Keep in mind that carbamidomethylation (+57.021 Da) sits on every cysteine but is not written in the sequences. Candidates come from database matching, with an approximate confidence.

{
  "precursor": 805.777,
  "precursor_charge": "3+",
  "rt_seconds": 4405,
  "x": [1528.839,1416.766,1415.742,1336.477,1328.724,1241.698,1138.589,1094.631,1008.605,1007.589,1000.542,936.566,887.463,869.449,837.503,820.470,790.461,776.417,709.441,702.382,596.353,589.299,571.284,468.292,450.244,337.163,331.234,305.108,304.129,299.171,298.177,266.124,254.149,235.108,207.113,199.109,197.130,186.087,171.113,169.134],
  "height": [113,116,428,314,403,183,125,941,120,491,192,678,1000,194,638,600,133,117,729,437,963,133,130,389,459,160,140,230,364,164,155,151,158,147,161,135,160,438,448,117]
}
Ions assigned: 887.463 b9 | 596.353 y6 | 1094.631 y11 | 709.441 y7 | 936.566 y9 | 837.503 y8 | 820.470 y8-NH3 | 1007.589 y10 | 171.113 a2 | 186.087 internal GQ | 702.382 b7 | 1415.742 y14 | 1328.724 y13 | 468.292 y4 | 869.449 b9-H2O | 1000.542 b10 | 1241.698 y12 | 299.171 internal LGQ | 207.113 internal SF-CO | 197.130 internal PV | 337.163 internal GAHA | 254.149 internal PVG | 298.177 b3 | 266.124 internal GAH | 235.108 internal SF | 331.234 y3 | 199.109 b2 | 589.299 b6 | 571.284 b6-H2O | 169.134 internal PV-CO | 1528.839 y15
Proposed peptide: TPVGSFLGQLSSFSAVQLGAHAIK
P(correct): 98%
Alternatives: n/a
Theoretical neutral mass: 2414.2958 Da
Explained intensity: 85%
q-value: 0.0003
Protein: acetyl-CoA C-acetyltransferase (SMACR_05789, A0A8S8ZIR3)
Taxon: Sordaria macrospora

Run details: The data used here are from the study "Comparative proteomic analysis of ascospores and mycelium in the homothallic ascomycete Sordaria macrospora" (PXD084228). Species sampled: Sordaria macrospora. Sample conditions: genotype: wild type; medium: SWG medium. Protein cleavage by trypsin. Note that the data were acquired on Q Exactive HF with HCD fragmentation.